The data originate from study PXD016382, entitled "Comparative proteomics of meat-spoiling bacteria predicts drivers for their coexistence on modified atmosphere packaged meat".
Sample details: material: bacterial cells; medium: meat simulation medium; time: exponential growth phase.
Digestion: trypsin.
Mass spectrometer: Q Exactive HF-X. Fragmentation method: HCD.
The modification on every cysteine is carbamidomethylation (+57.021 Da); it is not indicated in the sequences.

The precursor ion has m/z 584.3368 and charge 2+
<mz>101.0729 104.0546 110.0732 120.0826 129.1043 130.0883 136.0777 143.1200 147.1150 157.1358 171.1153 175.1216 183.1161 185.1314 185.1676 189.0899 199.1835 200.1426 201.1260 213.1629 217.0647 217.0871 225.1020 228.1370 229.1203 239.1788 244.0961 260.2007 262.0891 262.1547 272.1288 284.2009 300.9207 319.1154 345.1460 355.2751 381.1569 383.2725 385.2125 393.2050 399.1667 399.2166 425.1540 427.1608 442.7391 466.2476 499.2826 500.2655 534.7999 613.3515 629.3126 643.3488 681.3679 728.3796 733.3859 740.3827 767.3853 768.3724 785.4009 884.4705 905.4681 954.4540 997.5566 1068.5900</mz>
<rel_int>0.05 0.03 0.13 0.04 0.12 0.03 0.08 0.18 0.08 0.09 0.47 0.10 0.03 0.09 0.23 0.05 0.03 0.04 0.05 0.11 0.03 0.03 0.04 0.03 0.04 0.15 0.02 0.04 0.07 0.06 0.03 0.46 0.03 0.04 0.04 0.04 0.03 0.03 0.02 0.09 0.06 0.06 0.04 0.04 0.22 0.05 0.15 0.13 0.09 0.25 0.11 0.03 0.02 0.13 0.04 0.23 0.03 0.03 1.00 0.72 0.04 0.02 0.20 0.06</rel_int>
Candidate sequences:
* VAIVGDLTHSR | 99%
PTMs: none | Molecular formula: C50H86N16O16 | Calculated mass: 1166.6408 Da | Mass error: +15.6 ppm | Bonds covered: 10 of 10 | Neutral mass: 1166.659 Da | Order not shown by the fragments: none
Annotated peaks:
* 175.1216 = y1
* 262.1547 = y2
* 399.2166 = y3
* 500.2655 = y4
* 613.3515 = y5
* 728.3796 = y6
* 785.4009 = y7
* 393.2050 = y7^2
* 884.4705 = y8
* 442.7391 = y8^2
* 997.5566 = y9
* 499.2826 = y9^2
* 1068.5900 = y10
* 534.7999 = y10^2
* 171.1153 = b2
* 284.2009 = b3
* 383.2725 = b4
* 767.3853 = y7-H2O
* 768.3724 = y7-NH3
* 143.1200 = a2
* 355.2751 = a4
* 157.1358 = internal AI-CO
* 185.1314 = internal AI
* 185.1676 = internal IV-CO
* 201.1260 = internal DL-CO
* 213.1629 = internal IV
* 225.1020 = internal HS
* 229.1203 = internal DL
* 272.1288 = internal VGD
* 385.2125 = internal IVGD
* 110.0732 = imm H